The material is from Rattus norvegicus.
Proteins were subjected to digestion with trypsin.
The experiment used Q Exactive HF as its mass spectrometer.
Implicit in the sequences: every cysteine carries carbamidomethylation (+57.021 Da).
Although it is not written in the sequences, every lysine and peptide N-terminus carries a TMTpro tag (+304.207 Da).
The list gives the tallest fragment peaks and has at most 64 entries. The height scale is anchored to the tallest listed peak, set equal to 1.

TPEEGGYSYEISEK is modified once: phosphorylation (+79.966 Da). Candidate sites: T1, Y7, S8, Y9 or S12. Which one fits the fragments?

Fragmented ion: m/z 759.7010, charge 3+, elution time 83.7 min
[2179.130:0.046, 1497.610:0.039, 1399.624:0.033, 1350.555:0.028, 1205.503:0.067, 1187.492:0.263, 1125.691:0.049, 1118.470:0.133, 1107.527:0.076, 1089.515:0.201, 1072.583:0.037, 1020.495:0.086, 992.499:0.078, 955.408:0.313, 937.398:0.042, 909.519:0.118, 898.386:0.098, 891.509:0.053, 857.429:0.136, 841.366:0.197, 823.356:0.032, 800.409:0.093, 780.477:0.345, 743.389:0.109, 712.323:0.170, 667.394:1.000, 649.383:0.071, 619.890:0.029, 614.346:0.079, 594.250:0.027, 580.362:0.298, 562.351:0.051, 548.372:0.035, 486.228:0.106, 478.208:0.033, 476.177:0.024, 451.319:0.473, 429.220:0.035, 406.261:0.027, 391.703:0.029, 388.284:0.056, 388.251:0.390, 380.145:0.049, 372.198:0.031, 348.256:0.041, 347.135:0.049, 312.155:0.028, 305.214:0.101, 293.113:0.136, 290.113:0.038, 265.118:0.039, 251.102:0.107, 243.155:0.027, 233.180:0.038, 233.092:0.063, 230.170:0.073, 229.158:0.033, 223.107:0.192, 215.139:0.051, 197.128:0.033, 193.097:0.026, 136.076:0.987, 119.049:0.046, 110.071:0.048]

Fits T1, not Y7: b3 at 712.323, b4 at 841.366 and b6 at 955.408. Evidence: b3 at 712.323, b4 at 841.366 and b6 at 955.408. Fits T1. Does not fit S8. b3 at 712.323, b4 at 841.366 and b6 at 955.408 will fit T1 but will not fit Y9. Modified at T1: T(ph)PEEGGYSYEISEK.

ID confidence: 99%
Peak annotations: 136.076 is Y immonium, 223.107 is int. YS-CO, 233.092 is int. YS-H2O, 251.102 is int. YS, 265.118 is int. YE-CO, 293.113 is int. YE, 305.214 is cleaved tag, 380.145 is int. SYE, 451.319 is y1, 486.228 is b1, 562.351 is y2-H2O, 580.362 is y2, 614.346 is b3-H3PO4, 649.383 is y3-H2O, 667.394 is y3, 712.323 is b3, 743.389 is b4-H3PO4, 780.477 is y4, 800.409 is b5-H3PO4, 823.356 is b4-H2O, 841.366 is b4, 857.429 is b6-H3PO4, 891.509 is y5-H2O, 898.386 is b5, 909.519 is y5, 937.398 is b6-H2O, 955.408 is b6, 1020.495 is b7-H3PO4, 1072.583 is y6, 1107.527 is b8-H3PO4, 1118.470 is b7, 1187.492 is b8-H2O, 1205.503 is b8, 1350.555 is b9-H2O, 1399.624 is b10-H3PO4, 1497.610 is b10